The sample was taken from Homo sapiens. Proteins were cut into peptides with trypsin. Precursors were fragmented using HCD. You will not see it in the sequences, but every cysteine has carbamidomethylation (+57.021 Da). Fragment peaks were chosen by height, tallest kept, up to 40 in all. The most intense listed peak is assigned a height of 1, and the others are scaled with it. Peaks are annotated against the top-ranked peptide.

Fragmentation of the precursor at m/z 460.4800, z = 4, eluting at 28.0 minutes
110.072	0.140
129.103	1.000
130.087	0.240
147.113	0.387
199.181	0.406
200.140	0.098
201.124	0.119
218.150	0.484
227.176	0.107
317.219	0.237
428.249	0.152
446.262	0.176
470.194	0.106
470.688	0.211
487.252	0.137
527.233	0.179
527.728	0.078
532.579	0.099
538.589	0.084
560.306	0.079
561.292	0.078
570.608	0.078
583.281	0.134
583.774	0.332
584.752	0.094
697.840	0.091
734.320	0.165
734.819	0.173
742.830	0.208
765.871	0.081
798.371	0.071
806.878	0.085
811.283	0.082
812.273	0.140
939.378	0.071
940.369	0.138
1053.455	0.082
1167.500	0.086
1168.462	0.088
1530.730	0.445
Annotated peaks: y1 +K (147.113); y2 +A (218.150); y3 +V (317.219); y4 +E (446.262); y5 +N(+0.98) (561.292); y13^2 (742.830); y14^2 +K (806.878); b2 +II (227.176); b10^2 (583.281); y1-18 (129.103); y1-17 (130.087); y2-18 (200.140); y2-17 (201.124); y4-18 (428.249); y10-17^2 (583.774); y13-17^2 (734.320); y14-17^2 (798.371); a2 (199.181); imm H (110.072); y13-17^2+i (734.819)
Proposed peptide: IIKDGEQHEDLN(+0.98)EVAK
Chance of being right: 60%
Other possibilities: IIKDGEQ(+0.98)HEDLNEVAK 30%
Taxon: Homo sapiens